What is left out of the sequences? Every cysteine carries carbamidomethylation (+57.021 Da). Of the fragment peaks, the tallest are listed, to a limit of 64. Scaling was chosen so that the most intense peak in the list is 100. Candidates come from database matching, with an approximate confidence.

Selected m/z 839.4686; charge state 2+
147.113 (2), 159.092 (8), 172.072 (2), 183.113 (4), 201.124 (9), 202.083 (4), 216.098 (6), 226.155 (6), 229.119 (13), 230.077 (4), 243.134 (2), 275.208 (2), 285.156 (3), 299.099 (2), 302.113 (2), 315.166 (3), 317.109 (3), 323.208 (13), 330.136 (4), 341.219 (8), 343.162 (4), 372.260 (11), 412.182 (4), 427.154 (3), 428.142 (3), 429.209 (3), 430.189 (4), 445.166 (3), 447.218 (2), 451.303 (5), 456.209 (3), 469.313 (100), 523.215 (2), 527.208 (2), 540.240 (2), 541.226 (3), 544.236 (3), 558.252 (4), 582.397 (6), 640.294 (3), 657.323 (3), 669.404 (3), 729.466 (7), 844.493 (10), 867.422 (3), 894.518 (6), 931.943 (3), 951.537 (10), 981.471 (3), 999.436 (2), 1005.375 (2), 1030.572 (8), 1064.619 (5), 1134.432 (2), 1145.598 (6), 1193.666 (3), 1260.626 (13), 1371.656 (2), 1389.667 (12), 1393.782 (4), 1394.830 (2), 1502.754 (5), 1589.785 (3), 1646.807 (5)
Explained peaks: y9 = 951.537 | y8 = 894.518 | y10 = 1064.619 | y13 = 1393.782 | b3 = 285.156 | y11 = 1193.666 | y6 = 669.404 | b2 = 172.072
Plausible peptides:
  NGISLELGPQPQGVLR	0.90
Modified residues: none; Elemental formula: C73H124N22O23; Theoretical neutral mass: 1676.9210 Da; Error: +1.0 ppm; Explained intensity: 9%; Cleavages seen: 7 of 15; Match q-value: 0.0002; Protein match: N-acyl-aromatic-L-amino acid amidohydrolase (carboxylate-forming) (Acy3, Q5M876)

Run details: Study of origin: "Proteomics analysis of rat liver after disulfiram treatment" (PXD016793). Sampled organism(s): Rattus norvegicus. Recorded for this sample: strain: Sprague-Dawley; material: liver; treatment: disulfiram; dose: 100 mg/kg body weight; medium: standard diet; time: 12 weeks. For digestion, trypsin was used. Which instrument and fragmentation? Q Exactive and HCD.